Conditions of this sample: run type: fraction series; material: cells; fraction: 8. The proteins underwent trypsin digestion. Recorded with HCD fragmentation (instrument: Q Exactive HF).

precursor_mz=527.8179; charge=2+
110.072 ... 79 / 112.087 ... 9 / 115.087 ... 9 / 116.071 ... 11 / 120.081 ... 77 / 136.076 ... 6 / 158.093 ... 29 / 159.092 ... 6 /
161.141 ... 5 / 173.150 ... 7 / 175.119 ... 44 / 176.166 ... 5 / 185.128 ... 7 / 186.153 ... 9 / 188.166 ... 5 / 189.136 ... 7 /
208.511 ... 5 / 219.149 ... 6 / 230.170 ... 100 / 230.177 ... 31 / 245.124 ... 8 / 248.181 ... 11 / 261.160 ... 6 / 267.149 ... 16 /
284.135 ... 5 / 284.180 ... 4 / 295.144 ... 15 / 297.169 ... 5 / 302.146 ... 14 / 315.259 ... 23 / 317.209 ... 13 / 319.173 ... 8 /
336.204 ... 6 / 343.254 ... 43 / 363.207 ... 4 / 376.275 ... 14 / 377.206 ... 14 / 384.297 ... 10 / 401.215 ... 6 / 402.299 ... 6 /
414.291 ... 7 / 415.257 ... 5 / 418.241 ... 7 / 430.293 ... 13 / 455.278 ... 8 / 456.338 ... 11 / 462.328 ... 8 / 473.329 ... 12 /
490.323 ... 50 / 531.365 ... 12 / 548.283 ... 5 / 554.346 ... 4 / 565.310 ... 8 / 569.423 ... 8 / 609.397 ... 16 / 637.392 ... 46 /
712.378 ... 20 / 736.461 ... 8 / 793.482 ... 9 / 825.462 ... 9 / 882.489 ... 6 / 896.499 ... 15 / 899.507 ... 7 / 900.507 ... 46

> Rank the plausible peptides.
[TMT6plex]-LFFVGSR
Reliability: 99%
Lower-ranked matches: none found

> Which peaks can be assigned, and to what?
y1 = 175.119, y3 = 319.173, y4 = 418.241, y5 = 565.310, y6 = 712.378, b1 = 343.254, b2 = 490.323, b3 = 637.392, b4 = 736.461, b5 = 793.482, y1-NH3 = 158.093, y2-NH3 = 245.124, y3-NH3 = 302.146, y4-NH3 = 401.215, y5-NH3 = 548.283, a1 = 315.259, a2 = 462.328, a3 = 609.397, internal FF-CO = 267.149, internal FF = 295.144, imm. R-NH3 = 112.087, imm. F = 120.081, intact tag = 230.170

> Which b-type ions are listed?
b1, b2, b3, b4 and b5.